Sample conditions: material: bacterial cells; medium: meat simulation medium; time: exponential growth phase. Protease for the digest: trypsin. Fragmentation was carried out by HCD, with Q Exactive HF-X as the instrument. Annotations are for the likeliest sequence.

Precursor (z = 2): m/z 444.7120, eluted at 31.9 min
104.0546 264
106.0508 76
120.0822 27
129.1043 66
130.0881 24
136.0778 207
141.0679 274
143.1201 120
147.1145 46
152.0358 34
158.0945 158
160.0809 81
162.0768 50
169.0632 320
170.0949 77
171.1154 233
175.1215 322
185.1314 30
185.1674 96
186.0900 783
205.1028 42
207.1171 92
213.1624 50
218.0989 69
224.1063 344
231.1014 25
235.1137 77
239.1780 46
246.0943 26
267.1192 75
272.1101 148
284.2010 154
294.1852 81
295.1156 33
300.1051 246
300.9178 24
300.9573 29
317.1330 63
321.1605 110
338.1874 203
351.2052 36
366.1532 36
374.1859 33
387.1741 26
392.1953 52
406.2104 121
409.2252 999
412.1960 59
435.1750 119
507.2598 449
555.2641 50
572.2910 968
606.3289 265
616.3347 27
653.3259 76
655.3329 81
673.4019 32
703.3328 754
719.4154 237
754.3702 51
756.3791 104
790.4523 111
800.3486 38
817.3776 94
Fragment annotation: 175.1215 y1 +R, 338.1874 y2 +Y, 409.2252 y3 +A, 572.2910 y4 +Y, 703.3328 y5 +M, 817.3776 y6 +N, 186.0900 b2 +AN, 317.1330 b3 +M, 321.1605 y2-NH3, 392.1953 y3-NH3, 555.2641 y4-NH3, 800.3486 y6-NH3, 169.0632 b2-NH3, 300.1051 b3-NH3, 158.0945 a2, 218.0989 internal-NM-CO, 246.0943 internal-NM, 267.1192 internal-MY-CO, 295.1156 internal-MY, 366.1532 internal-MYA, 104.0546 immonium M, 136.0778 immonium Y
What it could be: {"ANMYAYR": 0.99}
Modified residues: none | Calculated monoisotopic mass: 887.3960 Da | Bond coverage: 6 of 6 | Protein match: Large ribosomal subunit protein bL20 (rplT, A0A1D2LY64) | Location: 42-48 | Protein's organism: Brochothrix thermosphacta | Precursor neutral mass: 887.409 Da